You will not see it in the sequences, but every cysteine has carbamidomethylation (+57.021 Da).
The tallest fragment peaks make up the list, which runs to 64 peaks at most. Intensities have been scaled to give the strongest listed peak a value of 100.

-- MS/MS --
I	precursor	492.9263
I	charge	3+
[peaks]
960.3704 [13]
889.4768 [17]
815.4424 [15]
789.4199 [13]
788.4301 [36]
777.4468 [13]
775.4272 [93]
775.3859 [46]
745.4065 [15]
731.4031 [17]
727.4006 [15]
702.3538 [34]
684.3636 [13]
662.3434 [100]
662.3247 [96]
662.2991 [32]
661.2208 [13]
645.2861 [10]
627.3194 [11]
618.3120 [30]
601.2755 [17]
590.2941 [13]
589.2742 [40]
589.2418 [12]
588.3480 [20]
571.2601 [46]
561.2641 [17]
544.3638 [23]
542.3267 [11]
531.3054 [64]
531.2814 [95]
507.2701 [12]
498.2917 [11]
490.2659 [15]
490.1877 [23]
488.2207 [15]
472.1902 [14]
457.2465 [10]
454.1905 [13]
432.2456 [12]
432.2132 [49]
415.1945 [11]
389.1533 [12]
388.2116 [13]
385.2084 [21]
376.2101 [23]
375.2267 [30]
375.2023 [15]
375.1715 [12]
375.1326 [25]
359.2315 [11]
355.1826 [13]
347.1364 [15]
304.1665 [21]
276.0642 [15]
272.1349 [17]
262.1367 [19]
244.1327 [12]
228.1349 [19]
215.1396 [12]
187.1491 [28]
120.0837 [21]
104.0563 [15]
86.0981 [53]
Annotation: 86.0981 = imm L/I; 215.1396 = b2; 304.1665 = y2; 375.1326 = internal CDV; 375.1715 = b3; 388.2116 = y6 2+; 389.1533 = internal LCD; 415.1945 = y3-NH3; 432.2132 = y3; 472.1902 = b4-H2O; 488.2207 = internal LCDV; 490.1877 = b4; 531.2814 = y4; 571.2601 = b5-H2O; 589.2742 = b5; 662.3247 = y5; 702.3538 = b6; 775.4272 = y6; 815.4424 = b7
Sequence: TLCDVILMVQER
P(correct): 0.99
Chemical formula: C62H109N17O20S2
Theoretical neutral mass: 1475.7476 Da
Precursor error: +6.4 ppm
Species: Homo sapiens
Order taken from the database: T1-L2, E11-R12

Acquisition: The analysed material came from Homo sapiens. Proteolysis: trypsin. The mass spectrometer used for acquisition was TripleTOF 5600.